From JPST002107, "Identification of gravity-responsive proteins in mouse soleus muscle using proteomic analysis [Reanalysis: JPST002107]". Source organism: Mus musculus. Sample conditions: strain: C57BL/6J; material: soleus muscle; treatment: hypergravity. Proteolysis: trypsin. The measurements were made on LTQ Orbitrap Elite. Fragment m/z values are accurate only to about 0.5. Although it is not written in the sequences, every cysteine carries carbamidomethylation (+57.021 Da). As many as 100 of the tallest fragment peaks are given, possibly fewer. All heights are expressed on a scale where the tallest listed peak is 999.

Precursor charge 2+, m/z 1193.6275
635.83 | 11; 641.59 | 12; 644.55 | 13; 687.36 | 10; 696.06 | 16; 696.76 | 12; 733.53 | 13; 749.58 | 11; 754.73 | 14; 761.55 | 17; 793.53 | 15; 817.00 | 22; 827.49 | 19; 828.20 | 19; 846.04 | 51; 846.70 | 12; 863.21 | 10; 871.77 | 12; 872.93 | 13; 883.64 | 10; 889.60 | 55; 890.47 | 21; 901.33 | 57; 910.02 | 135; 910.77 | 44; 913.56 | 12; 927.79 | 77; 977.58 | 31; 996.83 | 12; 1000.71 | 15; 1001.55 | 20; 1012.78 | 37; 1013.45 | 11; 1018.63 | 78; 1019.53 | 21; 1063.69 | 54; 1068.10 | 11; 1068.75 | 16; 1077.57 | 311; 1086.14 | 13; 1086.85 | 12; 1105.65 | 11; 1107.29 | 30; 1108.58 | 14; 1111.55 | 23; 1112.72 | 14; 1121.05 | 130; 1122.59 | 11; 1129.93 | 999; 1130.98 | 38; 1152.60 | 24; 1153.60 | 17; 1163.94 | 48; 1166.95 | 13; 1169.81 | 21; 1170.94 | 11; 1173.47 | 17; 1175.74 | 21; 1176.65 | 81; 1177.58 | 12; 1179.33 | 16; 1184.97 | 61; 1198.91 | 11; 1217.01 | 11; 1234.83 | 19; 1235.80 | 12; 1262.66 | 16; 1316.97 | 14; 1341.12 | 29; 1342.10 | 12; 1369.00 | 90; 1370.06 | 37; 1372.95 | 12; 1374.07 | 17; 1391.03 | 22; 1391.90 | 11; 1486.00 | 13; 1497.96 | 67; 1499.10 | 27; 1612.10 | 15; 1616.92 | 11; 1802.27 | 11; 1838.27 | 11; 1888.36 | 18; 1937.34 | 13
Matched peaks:
889.60	y8
1018.63	y9 +E
1391.03	y12 +RSE
817.00	y14^2 +LE
910.02	y16^2 +GE
1152.60	b10
1369.00	b12 +SE
1497.96	b13 +E
927.79	b16^2 +RAE
1012.78	b18^2 +VA
1121.05	b20^2 +ES
1001.55	y9-17
1184.97	p-18^2
890.47	y8 isotope
1019.53	y9 isotope
1153.60	b10 isotope
1370.06	b12 isotope
1391.90	y12 isotope
1499.10	b13 isotope
Ranking:
  LVILEGELERSEERAEVAESK (0.98)
Modifications: none; Chemical formula: C101H172N28O38; Calculated monoisotopic mass: 2385.2387 Da; Intensity explained: 27%; Cleavages seen: 9 of 20; Taxon: Mus musculus